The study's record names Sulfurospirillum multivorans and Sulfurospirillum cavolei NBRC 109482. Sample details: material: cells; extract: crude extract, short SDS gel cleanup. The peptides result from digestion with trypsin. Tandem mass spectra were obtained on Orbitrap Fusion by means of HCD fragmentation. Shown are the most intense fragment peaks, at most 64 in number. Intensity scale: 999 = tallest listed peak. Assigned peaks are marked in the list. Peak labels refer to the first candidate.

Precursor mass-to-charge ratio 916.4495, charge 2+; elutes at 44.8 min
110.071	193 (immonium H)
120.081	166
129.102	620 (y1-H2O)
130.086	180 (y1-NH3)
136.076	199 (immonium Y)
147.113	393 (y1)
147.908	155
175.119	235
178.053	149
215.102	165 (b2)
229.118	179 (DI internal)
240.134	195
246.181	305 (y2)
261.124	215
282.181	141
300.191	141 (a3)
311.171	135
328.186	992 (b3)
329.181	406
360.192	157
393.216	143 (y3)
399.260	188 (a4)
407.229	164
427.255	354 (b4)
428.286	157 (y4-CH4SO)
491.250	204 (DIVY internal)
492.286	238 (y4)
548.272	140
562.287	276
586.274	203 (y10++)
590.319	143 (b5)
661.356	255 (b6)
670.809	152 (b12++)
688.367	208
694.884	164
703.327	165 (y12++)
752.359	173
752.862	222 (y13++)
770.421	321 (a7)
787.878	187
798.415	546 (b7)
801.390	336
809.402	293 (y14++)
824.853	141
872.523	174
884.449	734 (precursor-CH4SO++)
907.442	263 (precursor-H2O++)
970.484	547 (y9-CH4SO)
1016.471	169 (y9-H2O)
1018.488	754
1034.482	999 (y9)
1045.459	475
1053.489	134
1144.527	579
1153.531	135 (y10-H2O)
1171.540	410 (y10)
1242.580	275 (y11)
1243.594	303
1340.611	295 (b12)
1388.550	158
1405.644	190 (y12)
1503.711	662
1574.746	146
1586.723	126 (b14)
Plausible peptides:
#1 VDIVYAHPNDTDVM(+15.99)VK - 0.99
Modifications: oxidation on M14; Error: +1.2 ppm; Bond coverage: 10 of 15; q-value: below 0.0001; Protein: L-asparagine amidohydrolase (ansA, A0AA86AQI4); Protein positions: 236-251; Protein's organism: Sulfurospirillum multivorans; Neutral mass: 1830.884 Da; Residues the ladder does not order: V1-D2, P8-D12